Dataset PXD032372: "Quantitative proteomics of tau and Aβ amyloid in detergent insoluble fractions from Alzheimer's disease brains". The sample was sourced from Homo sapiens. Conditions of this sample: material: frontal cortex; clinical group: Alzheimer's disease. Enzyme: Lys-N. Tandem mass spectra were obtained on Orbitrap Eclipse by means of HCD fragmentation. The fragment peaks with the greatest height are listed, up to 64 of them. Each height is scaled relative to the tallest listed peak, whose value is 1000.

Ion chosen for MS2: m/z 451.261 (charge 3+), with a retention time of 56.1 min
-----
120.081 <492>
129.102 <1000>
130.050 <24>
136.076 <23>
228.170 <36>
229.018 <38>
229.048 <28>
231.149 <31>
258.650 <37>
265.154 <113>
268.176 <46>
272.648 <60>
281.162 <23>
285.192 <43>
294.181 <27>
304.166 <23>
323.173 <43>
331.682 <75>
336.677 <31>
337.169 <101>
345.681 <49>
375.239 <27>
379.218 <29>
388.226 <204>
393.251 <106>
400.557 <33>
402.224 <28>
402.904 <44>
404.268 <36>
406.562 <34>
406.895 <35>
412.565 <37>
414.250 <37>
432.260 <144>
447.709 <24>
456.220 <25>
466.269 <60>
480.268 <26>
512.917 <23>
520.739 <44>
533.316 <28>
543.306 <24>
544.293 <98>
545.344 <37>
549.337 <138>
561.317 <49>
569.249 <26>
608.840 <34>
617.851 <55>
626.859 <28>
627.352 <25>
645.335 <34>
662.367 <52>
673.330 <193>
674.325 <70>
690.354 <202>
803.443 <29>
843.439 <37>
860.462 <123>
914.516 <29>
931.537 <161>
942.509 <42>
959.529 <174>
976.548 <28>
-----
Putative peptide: KRFEELGVKFV (confidence 0.99)
Mods: none
Elemental formula: C64H102N16O16
Calculated mass: 1350.7660 Da
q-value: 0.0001
From protein: Lactoylglutathione lyase (GLO1, Q04760)
Protein positions: 140-150
Neutral mass: 1350.761 Da
Residues whose order the peaks leave open: K1-E4
Peak labels:
-----
120.081 <492> (immonium F)
129.102 <1000> (unknown)
130.050 <24> (unknown)
136.076 <23> (unknown)
228.170 <36> (internal VK)
229.018 <38> (unknown)
229.048 <28> (unknown)
231.149 <31> (unknown)
258.650 <37> (unknown)
265.154 <113> (y2)
268.176 <46> (b2-NH3)
272.648 <60> (b4-NH3^2)
281.162 <23> (b4^2)
285.192 <43> (internal GVK)
294.181 <27> (unknown)
304.166 <23> (unknown)
323.173 <43> (unknown)
331.682 <75> (unknown)
336.677 <31> (b5-H2O^2)
337.169 <101> (b5-NH3^2)
345.681 <49> (b5^2)
375.239 <27> (y3-H2O)
379.218 <29> (unknown)
388.226 <204> (unknown)
393.251 <106> (y3)
400.557 <33> (unknown)
402.224 <28> (b6^2)
402.904 <44> (unknown)
404.268 <36> (unknown)
406.562 <34> (unknown)
406.895 <35> (unknown)
412.565 <37> (unknown)
414.250 <37> (unknown)
432.260 <144> (internal GVKF)
447.709 <24> (unknown)
456.220 <25> (unknown)
466.269 <60> (unknown)
480.268 <26> (b8^2)
512.917 <23> (unknown)
520.739 <44> (unknown)
533.316 <28> (a4)
543.306 <24> (b4-H2O)
544.293 <98> (b4-NH3)
545.344 <37> (unknown)
549.337 <138> (y5)
561.317 <49> (b4)
569.249 <26> (unknown)
608.840 <34> (b10-H2O^2)
617.851 <55> (b10^2)
626.859 <28> (unknown)
627.352 <25> (unknown)
645.335 <34> (unknown)
662.367 <52> (unknown)
673.330 <193> (b5-NH3)
674.325 <70> (unknown)
690.354 <202> (b5)
803.443 <29> (b6)
843.439 <37> (b7-NH3)
860.462 <123> (b7)
914.516 <29> (unknown)
931.537 <161> (a8)
942.509 <42> (b8-NH3)
959.529 <174> (b8)
976.548 <28> (unknown)
-----